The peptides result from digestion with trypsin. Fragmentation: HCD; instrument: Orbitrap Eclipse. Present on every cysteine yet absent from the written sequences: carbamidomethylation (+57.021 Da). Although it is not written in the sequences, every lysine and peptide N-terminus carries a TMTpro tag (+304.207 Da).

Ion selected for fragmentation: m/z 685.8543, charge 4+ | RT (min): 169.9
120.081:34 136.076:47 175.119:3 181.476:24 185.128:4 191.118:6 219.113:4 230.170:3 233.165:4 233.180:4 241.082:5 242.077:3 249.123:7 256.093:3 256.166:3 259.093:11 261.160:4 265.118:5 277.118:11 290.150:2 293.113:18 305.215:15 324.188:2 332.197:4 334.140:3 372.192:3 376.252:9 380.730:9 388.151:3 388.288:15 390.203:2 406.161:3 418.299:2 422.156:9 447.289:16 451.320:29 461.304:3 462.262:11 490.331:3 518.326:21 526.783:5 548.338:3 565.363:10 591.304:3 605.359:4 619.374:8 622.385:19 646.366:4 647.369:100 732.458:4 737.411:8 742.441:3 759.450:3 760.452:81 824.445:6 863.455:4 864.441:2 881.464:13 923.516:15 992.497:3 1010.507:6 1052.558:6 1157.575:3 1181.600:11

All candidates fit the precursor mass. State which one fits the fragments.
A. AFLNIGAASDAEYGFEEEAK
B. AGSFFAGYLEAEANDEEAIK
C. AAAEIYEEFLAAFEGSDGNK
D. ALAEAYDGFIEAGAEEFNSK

Best fit: C

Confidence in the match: very strong
Ions assigned:
  120.081 imm. F
  136.076 imm. Y
  185.128 internal LA
  191.118 internal AF-CO
  219.113 internal AF
  233.165 internal FL-CO
  241.082 internal EE-H2O
  249.123 internal EF-CO
  256.166 internal LAA
  259.093 internal EE
  261.160 internal FL
  265.118 internal YE-CO
  277.118 internal EF
  290.150 internal AAF
  293.113 internal YE
  305.215 whole tag
  332.197 internal FLA
  334.140 internal FEG
  372.192 internal EFL-H2O
  376.252 b_1
  388.151 internal EEF-H2O
  390.203 internal EFL
  406.161 internal EEF
  422.156 internal YEE
  447.289 b_2
  451.320 y_1
  490.331 a_3
  518.326 b_3
  548.338 y_2-NH3
  565.363 y_2
  605.359 y_3-NH3
  619.374 a_4
  622.385 y_3
  647.369 b_4
  732.458 a_5
  737.411 y_4
  742.441 b_5-H2O
  760.452 b_5
  824.445 y_5
  863.455 y_6-H2O
  864.441 y_6-NH3
  881.464 y_6
  923.516 b_6
  992.497 y_7-H2O
  1010.507 y_7
  1052.558 b_7
  1157.575 y_8
  1181.600 b_8